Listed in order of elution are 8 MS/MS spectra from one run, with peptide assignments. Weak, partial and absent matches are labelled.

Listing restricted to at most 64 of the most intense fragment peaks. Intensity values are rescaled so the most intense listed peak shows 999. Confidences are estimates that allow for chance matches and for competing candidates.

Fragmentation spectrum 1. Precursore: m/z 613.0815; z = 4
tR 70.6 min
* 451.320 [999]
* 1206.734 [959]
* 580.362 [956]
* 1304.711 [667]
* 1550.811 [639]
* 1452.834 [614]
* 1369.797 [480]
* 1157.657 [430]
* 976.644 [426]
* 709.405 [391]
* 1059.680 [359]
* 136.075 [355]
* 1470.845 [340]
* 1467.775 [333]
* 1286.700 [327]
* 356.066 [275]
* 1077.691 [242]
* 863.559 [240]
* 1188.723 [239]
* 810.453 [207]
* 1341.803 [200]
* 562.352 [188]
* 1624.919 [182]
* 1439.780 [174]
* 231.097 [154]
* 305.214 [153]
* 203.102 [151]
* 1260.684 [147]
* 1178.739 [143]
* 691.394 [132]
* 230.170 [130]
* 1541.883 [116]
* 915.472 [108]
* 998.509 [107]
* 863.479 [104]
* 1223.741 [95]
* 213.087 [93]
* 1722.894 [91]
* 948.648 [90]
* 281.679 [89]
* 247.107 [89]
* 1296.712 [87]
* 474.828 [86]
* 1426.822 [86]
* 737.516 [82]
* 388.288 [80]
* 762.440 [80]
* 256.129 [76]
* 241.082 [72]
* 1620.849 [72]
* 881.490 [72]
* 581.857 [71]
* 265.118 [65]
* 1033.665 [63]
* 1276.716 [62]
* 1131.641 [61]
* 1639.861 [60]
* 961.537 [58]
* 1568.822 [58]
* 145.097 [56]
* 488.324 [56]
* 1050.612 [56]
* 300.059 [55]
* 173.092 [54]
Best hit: [+304.2071]-K[+304.2071]GS[+79.9663]ITEYTATEEK[+304.2071] (0.99)
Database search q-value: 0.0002
From protein: BCL2/adenovirus E1B 19 kDa protein-interacting protein 2 (Bnip2, O54940)
Stretches of unproven order: G2-S3, I4-E6
Ion assignments:
451.320,y1
580.362,y2
709.405,y3
810.453,y4
881.490,y5
737.516,b1
961.537,b3
1304.711,b6
1467.775,b7
1568.822,b8
1639.861,b9
562.352,y2-H2O
281.679,y2-H2O++
691.394,y3-H2O
863.479,y5-H2O
863.559,b3-H3PO4
976.644,b4-H3PO4
1077.691,b5-H3PO4
1157.657,b5-H2O
1206.734,b6-H3PO4
1286.700,b6-H2O
1369.797,b7-H3PO4
1470.845,b8-H3PO4
1550.811,b8-H2O
1541.883,b9-H3PO4
1722.894,b10-H2O
1276.716,a6
1439.780,a7
145.097,internal-TA-CO
173.092,internal-TA
203.102,internal-TE-CO
213.087,internal-TE-H2O
231.097,internal-TE
247.107,internal-YT-H2O
265.118,internal-YT
136.075,Imm-Y
305.214,tag ion

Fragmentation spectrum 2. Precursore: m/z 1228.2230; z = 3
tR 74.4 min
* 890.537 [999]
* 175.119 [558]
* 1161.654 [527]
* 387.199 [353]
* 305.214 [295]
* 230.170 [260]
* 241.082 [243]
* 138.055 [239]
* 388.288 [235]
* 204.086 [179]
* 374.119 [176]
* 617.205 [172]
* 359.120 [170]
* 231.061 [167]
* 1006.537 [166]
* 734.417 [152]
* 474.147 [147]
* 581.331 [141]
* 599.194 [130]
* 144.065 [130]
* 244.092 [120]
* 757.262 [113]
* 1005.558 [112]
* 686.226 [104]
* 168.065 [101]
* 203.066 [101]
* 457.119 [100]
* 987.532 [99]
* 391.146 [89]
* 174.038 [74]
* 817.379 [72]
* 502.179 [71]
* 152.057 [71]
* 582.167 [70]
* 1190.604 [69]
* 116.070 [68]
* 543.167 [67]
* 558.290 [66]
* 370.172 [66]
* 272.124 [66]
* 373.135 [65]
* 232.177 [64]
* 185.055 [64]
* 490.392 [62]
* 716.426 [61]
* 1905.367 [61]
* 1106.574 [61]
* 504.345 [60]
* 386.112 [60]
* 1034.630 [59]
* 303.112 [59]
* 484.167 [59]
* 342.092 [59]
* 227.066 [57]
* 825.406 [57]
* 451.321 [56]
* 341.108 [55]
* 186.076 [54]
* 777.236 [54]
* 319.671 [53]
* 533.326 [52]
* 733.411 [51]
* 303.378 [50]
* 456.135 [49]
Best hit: [+42.0106]-TDDQDC[+57.0215]AAELEK[+304.2071]VDS[+79.9663]SSEDGVDAK[+304.2071]PDR (0.35); or [+42.0106]-TDDQDC[+57.0215]AAELEK[+304.2071]VDSSS[+79.9663]EDGVDAK[+304.2071]PDR (0.30); or [+42.0106]-TDDQDC[+57.0215]AAELEK[+304.2071]VDSS[+79.9663]SEDGVDAK[+304.2071]PDR (0.25)
From protein: Caspase-7 (Casp7, P97864)
Ion assignments for the leading candidate:
175.119,y1
387.199,y3
890.537,y5
1005.558,y6
1161.654,y8
581.331,y8++
144.065,b1
374.119,b3
502.179,b4
617.205,b5
777.236,b6
370.172,y3-NH3
241.082,b2-H2O
484.167,b4-H2O
599.194,b5-H2O
116.070,a1
203.066,internal-DD-CO
231.061,internal-DD
244.092,internal-DQ
272.124,internal-AAE
303.112,internal-C[+57.0215]AA
359.120,internal-DDQ
474.147,internal-DDQD
504.345,internal-AK[+304.2071]
716.426,internal-DAK[+304.2071]P
305.214,tag ion

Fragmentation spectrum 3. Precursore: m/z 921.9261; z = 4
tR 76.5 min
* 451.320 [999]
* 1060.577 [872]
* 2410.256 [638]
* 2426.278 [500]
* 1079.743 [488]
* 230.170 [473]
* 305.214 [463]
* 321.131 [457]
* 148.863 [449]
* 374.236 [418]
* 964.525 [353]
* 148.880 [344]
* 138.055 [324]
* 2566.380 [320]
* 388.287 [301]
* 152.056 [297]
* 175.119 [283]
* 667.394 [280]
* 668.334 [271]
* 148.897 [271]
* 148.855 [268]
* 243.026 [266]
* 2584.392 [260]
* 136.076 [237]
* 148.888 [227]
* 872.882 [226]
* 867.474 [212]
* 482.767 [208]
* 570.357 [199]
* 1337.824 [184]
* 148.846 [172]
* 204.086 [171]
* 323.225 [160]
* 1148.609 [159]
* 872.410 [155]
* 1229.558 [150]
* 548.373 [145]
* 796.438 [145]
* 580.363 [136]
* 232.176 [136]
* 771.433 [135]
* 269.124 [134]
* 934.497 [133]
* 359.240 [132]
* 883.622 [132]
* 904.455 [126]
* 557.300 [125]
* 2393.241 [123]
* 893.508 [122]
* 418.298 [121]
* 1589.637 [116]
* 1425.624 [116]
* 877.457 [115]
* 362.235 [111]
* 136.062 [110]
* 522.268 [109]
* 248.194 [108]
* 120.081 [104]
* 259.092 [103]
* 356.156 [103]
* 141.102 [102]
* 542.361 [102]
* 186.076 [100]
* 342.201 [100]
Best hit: [+304.2071]-S[+79.9663]PVSNYSEC[+57.0215]DAPGNSNSSVSISPPAESEK[+304.2071] (0.90)
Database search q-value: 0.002
From protein: MKIAA3013 protein (Scaf11, Q6ZPE9)
Stretches of unproven order: S1-V3, S4-I21, S22-P23
Ion assignments:
451.320,y1
580.363,y2
667.394,y3
796.438,y4
867.474,y5
964.525,y6
482.767,y6++
1148.609,y8
668.334,b3
570.357,b3-H3PO4
771.433,b5-H3PO4
934.497,b6-H3PO4
1425.624,b10-H3PO4
269.124,internal-PGN
356.156,internal-PGNS
136.076,Imm-Y
305.214,tag ion

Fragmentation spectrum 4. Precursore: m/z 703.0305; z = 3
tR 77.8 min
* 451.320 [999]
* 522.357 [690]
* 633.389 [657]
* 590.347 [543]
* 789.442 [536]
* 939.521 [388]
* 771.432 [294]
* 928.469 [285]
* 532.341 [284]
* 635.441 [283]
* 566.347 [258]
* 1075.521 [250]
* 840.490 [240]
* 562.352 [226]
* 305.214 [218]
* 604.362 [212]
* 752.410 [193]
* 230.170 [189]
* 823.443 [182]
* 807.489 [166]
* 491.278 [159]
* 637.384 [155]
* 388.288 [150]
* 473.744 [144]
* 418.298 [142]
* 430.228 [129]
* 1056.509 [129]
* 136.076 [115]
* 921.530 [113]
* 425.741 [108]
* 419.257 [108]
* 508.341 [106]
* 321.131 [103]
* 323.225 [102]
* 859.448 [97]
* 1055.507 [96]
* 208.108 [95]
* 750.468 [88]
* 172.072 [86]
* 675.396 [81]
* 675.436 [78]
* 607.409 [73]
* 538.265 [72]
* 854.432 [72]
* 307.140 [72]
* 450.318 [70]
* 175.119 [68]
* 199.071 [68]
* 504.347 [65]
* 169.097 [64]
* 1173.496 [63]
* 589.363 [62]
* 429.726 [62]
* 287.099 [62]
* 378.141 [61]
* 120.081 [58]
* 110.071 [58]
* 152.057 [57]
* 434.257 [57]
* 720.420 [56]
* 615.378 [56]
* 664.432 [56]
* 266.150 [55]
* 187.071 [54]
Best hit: [+304.2071]-NLTSS[+79.9663]PAMNGDLAK[+304.2071] (0.98)
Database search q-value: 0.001
From protein: 182 kDa tankyrase-1-binding protein (Tnks1bp1, P58871)
Stretches of unproven order: S5-A7
Ion assignments:
451.320,y1
522.357,y2
635.441,y3
750.468,y4
807.489,y5
921.530,y6
419.257,b1
532.341,b2
633.389,b3
720.420,b4
1055.507,b7
615.378,b3-H2O
789.442,b5-H3PO4
504.347,a2
287.099,internal-NGD
305.214,tag ion

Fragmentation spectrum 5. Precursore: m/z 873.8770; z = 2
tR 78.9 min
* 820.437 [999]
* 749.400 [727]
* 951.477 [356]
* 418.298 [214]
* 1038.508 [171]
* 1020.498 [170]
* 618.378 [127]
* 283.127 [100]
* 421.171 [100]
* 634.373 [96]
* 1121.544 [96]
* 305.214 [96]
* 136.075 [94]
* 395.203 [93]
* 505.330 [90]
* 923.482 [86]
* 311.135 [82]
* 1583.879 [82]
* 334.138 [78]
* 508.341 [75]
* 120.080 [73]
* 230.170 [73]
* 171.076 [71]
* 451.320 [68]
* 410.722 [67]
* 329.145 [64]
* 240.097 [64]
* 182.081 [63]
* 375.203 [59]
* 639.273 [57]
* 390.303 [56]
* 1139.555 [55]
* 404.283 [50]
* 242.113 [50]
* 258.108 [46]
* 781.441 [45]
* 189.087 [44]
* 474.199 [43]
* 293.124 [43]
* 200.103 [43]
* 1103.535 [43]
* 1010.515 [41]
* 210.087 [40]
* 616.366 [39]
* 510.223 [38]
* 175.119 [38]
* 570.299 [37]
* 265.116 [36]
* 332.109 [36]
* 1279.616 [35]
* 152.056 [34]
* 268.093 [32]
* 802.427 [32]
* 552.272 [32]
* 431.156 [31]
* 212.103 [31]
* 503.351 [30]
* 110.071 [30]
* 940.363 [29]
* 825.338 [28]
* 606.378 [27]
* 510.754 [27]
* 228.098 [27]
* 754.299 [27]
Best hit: [+304.2071]-LSEDAMSTAS[+79.9663]STY (0.60); or [+304.2071]-LSEDAMSTASS[+79.9663]TY (0.35)
From protein: Serine/threonine-protein phosphatase 4 regulatory subunit 1 (Ppp4r1, Q8K2V1)
Ion assignments for the leading candidate:
182.081,y1
283.127,y2
418.298,b1
505.330,b2
634.373,b3
749.400,b4
820.437,b5
951.477,b6
1038.508,b7
1139.555,b8
265.116,y2-H2O
510.223,y5-H3PO4
616.366,b3-H2O
802.427,b5-H2O
1020.498,b7-H2O
1121.544,b8-H2O
1279.616,b10-H3PO4
390.303,a1
606.378,a3
923.482,a6
1010.515,a7
171.076,internal-ST-H2O
189.087,internal-ST
332.109,internal-SED
136.075,Imm-Y
305.214,tag ion

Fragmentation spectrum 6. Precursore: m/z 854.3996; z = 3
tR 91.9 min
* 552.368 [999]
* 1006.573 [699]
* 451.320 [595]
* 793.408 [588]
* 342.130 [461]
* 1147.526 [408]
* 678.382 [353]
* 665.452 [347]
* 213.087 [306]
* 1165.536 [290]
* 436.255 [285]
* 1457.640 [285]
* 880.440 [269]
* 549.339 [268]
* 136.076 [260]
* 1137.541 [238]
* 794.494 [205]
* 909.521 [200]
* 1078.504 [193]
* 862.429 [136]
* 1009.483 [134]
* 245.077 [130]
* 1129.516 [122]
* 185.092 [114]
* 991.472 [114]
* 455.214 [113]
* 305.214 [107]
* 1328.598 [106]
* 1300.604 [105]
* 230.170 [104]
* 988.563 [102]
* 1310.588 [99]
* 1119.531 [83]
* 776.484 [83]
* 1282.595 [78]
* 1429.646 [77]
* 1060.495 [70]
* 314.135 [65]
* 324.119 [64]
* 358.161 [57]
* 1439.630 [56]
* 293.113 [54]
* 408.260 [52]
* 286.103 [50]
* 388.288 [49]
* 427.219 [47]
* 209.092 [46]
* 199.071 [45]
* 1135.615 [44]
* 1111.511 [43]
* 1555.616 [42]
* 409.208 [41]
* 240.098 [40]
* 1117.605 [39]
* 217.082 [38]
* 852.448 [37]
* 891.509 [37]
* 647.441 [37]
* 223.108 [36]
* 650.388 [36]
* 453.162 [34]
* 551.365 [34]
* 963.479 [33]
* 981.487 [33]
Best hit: [+304.2071]-MLEDSES[+79.9663]SYEPDELTK[+304.2071] (0.80); or [+304.2071]-MLEDSESS[+79.9663]YEPDELTK[+304.2071] (0.20)
Ion assignments for the leading candidate:
451.320,y1
552.368,y2
665.452,y3
794.494,y4
909.521,y5
1006.573,y6
1135.615,y7
436.255,b1
549.339,b2
678.382,b3
793.408,b4
880.440,b5
1009.483,b6
1555.616,b10
647.441,y3-H2O
776.484,y4-H2O
891.509,y5-H2O
988.563,y6-H2O
1117.605,y7-H2O
862.429,b5-H2O
991.472,b6-H2O
1078.504,b7-H3PO4
1165.536,b8-H3PO4
1328.598,b9-H3PO4
1457.640,b10-H3PO4
408.260,a1
650.388,a3
852.448,a5
981.487,a6
185.092,internal-PD-CO
199.071,internal-SE-H2O
213.087,internal-PD
217.082,internal-SE
245.077,internal-ED
293.113,internal-YE
324.119,internal-EPD-H2O
342.130,internal-EPD
358.161,internal-LED
455.214,internal-PDEL
136.076,Imm-Y
305.214,tag ion

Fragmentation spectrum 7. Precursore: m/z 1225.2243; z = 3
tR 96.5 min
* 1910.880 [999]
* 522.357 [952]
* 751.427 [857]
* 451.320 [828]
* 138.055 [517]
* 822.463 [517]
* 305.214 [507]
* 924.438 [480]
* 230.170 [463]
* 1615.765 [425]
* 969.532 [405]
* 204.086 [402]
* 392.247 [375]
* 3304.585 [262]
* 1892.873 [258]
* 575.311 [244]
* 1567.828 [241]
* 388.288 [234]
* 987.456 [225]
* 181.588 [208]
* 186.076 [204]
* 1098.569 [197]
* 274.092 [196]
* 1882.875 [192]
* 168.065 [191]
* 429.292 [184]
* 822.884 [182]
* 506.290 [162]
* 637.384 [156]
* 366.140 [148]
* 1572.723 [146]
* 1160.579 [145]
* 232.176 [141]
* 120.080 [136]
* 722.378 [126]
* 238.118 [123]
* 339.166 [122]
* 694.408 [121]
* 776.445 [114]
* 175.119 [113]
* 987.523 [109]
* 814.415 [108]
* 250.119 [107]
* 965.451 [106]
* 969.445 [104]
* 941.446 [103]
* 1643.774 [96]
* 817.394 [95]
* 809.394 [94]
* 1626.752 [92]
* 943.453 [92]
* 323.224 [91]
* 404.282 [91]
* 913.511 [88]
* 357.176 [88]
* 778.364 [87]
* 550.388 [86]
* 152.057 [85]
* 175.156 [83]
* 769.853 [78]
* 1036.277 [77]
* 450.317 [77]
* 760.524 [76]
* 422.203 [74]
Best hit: [+304.2071]-SNS[+79.9663]FSDEREFSAPST[+79.9663]PTGTLEFAGGDAK[+304.2071] (0.45); or [+304.2071]-SNS[+79.9663]FSDEREFSAPS[+79.9663]TPTGTLEFAGGDAK[+304.2071] (0.30); or [+304.2071]-SNSFS[+79.9663]DEREFSAPST[+79.9663]PTGTLEFAGGDAK[+304.2071] (0.10); or [+304.2071]-SNSFS[+79.9663]DEREFSAPS[+79.9663]TPTGTLEFAGGDAK[+304.2071] (0.10)
From protein: AHNAK nucleoprotein (Ahnak, E9Q616)
Ion assignments for the leading candidate:
451.320,y1
522.357,y2
637.384,y3
694.408,y4
751.427,y5
822.463,y6
969.532,y7
1098.569,y8
1567.828,y13
392.247,b1
506.290,b2
575.311,b3-H3PO4
722.378,b4-H3PO4
924.438,b6-H3PO4
1572.723,b11-H3PO4
1643.774,b12-H3PO4
357.176,internal-PTGT
120.080,Imm-F
305.214,tag ion

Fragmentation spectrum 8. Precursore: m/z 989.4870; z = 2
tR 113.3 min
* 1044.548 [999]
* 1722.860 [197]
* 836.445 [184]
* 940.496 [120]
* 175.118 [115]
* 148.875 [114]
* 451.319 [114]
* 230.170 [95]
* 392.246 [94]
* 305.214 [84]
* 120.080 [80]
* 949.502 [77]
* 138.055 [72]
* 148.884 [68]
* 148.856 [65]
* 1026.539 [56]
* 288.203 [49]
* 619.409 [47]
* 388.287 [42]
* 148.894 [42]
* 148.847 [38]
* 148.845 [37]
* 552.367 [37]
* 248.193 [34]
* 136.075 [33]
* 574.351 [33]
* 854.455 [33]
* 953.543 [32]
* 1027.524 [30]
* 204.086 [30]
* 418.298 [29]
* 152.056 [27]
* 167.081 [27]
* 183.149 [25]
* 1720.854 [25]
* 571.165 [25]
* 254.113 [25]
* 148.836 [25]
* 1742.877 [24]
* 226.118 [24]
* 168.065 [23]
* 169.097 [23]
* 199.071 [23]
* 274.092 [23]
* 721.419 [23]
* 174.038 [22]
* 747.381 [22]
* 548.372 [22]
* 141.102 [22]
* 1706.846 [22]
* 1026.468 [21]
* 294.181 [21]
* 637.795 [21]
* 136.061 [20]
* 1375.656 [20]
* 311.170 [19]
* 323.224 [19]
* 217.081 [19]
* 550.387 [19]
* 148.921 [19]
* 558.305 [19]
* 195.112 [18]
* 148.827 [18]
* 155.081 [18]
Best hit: [+304.2071]-SLS[+79.9663]FDPSLGLC[+57.0215]ELR (0.99)
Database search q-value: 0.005
From protein: E3 ubiquitin-protein ligase Mdm2 (Mdm2, P23804)
Stretches of unproven order: L2-D5, P6-L8, G9-E12
Ion assignments:
175.118,y1
288.203,y2
747.381,y6
1044.548,y9
392.246,b1
1026.539,y9-H2O
1027.524,y9-NH3
1375.656,y12-H3PO4
574.351,b3-H3PO4
721.419,b4-H3PO4
836.445,b5-H3PO4
940.496,p-H3PO4++
120.080,Imm-F
305.214,tag ion

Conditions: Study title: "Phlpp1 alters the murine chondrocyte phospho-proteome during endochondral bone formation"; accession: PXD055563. Species sampled: Mus musculus. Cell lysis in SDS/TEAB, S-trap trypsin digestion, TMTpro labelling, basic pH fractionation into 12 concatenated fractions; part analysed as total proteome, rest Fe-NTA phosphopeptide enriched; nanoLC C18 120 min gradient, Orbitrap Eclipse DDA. Protease: trypsin.